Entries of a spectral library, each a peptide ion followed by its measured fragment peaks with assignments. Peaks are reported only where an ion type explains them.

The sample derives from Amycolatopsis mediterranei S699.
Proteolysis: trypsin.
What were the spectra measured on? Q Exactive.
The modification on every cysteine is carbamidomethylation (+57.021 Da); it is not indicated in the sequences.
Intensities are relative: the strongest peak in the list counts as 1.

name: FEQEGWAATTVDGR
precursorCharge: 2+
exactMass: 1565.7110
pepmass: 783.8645
mz: [120.081,159.092,175.119,230.113,232.140,240.097,244.108,249.123,258.107,277.117,315.130,347.166,373.150,388.153,405.177,446.235,534.225,547.286,591.244,636.805,648.331,701.361,719.367,790.404,976.477,1033.505,1162.548,1273.571]
intensity: [0.63,0.19,0.13,0.14,0.93,0.26,0.04,0.51,0.35,0.54,0.12,0.25,0.04,0.04,0.34,0.12,0.11,0.23,0.06,0.06,0.49,0.05,0.75,1.00,0.27,0.56,0.20,0.05]
ann: ["Imm-F","Imm-W","y1+","int. EQ-CO","y2+","int. EQ-H2O","int. GW","a2+","int. EQ","b2+","int. QEG","y3+","int. EGW","b3-NH3+","b3+","y4+","b4+","y5+","b5+","y12-H2O++","y6+","y7-H2O+","y7+","y8+","y9+","y10+","y11+","y12-NH3+"]
Confidence in the match: very strong